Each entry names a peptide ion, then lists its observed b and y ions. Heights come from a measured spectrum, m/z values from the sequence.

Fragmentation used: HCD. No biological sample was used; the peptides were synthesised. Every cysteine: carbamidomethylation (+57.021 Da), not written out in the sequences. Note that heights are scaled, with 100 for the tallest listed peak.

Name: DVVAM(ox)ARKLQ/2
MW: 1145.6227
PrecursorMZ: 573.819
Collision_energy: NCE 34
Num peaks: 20
147.076 34 y1
215.103 100 b2
260.160 12 y2
314.171 35 b3
381.718 8 y6^2+
388.255 5 y3
417.237 33 y7^2+
444.242 1 b8^2+
466.771 67 y8^2+
500.784 14 b9^2+
516.305 11 y9^2+
532.244 1 b5
544.357 10 y4
615.394 25 y5
759.382 3 b7
762.429 27 y6
833.466 69 y7
887.477 10 b8
932.535 34 y8
1000.561 8 b9

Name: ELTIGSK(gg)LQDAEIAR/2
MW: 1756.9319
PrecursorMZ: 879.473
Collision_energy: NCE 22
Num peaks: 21
175.119 22 y1
246.156 24 y2
344.182 30 b3
359.240 16 y3
457.266 12 b4
488.283 14 y4
559.320 28 y5
601.319 9 b6
651.344 33 y11^2+
674.347 28 y6
707.886 62 y12^2+
758.410 94 y13^2+
802.405 38 y7
843.457 25 b7
915.489 46 y8
956.541 30 b8
1084.600 12 b9
1157.627 28 y9
1199.627 14 b10
1244.659 24 y10
1301.681 100 y11

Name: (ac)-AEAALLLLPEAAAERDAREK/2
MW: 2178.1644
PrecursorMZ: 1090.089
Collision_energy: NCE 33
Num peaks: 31
243.098 8 b2
314.135 41 b3
385.172 99 b4
432.257 2 y3
498.256 100 b5
503.294 80 y4
558.791 16 y10^2+
611.340 68 b6
618.321 6 y5
671.839 14 y12^2+
724.424 18 b7
728.381 5 y13^2+
774.422 6 y6
784.923 6 y14^2+
837.508 4 b8
841.465 6 y15^2+
898.007 3 y16^2+
933.526 2 y17^2+
952.515 8 b18^2+
969.044 14 y18^2+
974.501 1 y8
1017.037 8 b19^2+
1033.566 1 y19^2+
1045.538 2 y9
1116.576 5 y10
1342.671 26 y12
1455.755 8 y13
1561.858 1 b15
1568.839 4 y14
1676.885 22 b16
1681.923 1 y15

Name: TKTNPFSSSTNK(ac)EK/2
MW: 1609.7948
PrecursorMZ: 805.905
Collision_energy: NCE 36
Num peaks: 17
147.113 8 y1
230.150 56 b2
276.155 7 y2
331.198 23 b3
445.241 8 b4
446.261 26 y3
560.304 21 y4
583.788 5 y10^2+
661.352 20 y5
748.384 29 y6
835.416 35 y7
922.448 63 y8
1069.516 30 y9
1165.548 6 b11
1166.569 100 y10
1280.612 20 y11
1381.659 17 y12

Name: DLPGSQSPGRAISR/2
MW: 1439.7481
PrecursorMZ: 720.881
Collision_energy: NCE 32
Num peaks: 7
175.119 4 y1
378.727 1 y7^2+
446.272 2 y4
606.826 24 y12^2+
663.368 100 y13^2+
1179.612 1 b12
1266.644 2 b13

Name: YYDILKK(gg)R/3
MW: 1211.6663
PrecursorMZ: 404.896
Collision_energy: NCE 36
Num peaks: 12
175.119 32 y1
273.180 6 y3^2+
329.722 21 y4^2+
386.264 10 y5^2+
417.257 35 y2
442.161 5 b3
443.777 13 y6^2+
525.309 6 y7^2+
545.352 83 y3
658.436 100 y4
771.520 29 y5
886.547 24 y6

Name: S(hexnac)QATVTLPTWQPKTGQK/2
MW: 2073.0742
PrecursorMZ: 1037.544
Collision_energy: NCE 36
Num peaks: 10
332.193 3 y3
433.241 10 y4
537.291 3 y9^2+
658.388 93 y6
786.447 10 y7
972.526 11 y8
1170.627 100 y10
1283.711 14 y11
1384.758 22 y12
1483.827 7 y13